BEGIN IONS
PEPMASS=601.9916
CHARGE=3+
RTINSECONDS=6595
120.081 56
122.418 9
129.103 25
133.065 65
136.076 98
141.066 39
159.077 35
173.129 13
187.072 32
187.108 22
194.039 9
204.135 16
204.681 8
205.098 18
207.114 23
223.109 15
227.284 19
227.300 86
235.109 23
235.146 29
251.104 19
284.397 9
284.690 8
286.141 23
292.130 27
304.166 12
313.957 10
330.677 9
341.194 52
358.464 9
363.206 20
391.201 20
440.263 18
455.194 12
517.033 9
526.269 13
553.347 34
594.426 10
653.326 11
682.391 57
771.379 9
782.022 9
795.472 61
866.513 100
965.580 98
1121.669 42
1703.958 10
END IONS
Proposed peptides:
1. ADVYSFGVVALEIVHGK (99%)
Mods: none
Calculated monoisotopic mass: 1802.9567 Da
Mass error: -2.1 ppm
Matched intensity: 69%
Bonds covered: 11 of 16
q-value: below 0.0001
Measured neutral mass: 1802.953 Da
Residues the ladder does not order: A1-D2, Y4-F6, G7-V8, G16-K17
Assignments: 120.08: imm F, 129.10: y1-18, 136.08: imm Y, 159.08: a2, 187.07: b2, 187.11: y2-17, 204.14: y2, 205.10: internal-FG, 207.11: internal-SF-28, 223.11: internal-YS-28, 235.11: internal-SF, 251.10: internal-YS, 286.14: b3, 292.13: internal-SFG, 304.17: internal-FGV, 341.19: y3, 391.20: internal-SFGV, 440.26: y4, 455.19: internal-YSFG, 553.35: y5, 682.39: y6, 795.47: y7, 866.51: y8, 965.58: y9, 1121.67: y11

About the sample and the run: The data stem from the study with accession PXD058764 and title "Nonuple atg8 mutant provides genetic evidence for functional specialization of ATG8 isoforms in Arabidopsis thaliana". Sample from Arabidopsis thaliana. Conditions of this sample: strain: Col-0; material: seedlings, 7-day-old; extract: streptavidin pull-down of biotinylated proteins, on-bead trypsin digest. The digestion used trypsin. The mass spectrometer used was Orbitrap Exploris 480, with HCD as the fragmentation method.